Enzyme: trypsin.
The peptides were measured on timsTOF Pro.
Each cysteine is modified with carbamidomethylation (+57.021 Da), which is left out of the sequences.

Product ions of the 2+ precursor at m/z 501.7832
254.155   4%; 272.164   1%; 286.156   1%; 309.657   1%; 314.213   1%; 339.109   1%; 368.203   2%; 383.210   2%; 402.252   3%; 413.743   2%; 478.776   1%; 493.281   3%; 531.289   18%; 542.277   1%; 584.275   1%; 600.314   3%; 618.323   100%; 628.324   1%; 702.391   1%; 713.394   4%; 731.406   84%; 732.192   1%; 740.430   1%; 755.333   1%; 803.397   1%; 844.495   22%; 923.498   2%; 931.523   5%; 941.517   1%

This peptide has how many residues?
The peptide is 9 residues long.

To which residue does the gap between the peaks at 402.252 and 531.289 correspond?
The peaks are 129.037 apart, matching glutamate (E) with residue mass 129.043.

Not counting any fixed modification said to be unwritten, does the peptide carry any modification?
No, none.

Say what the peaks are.
* 402.252 = y3
* 531.289 = y4
* 618.323 = y5
* 731.406 = y6
* 844.495 = y7
* 931.523 = y8
* 272.164 = b3
* 286.156 = y2-NH3
* 600.314 = y5-H2O
* 713.394 = y6-H2O
* 413.743 = y7-H2O++
* 254.155 = b3-H2O

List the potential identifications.
ASLLSEVQR
Estimated confidence: confident

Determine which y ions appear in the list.
y3, y4, y5, y6, y7 and y8.

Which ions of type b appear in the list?
b3.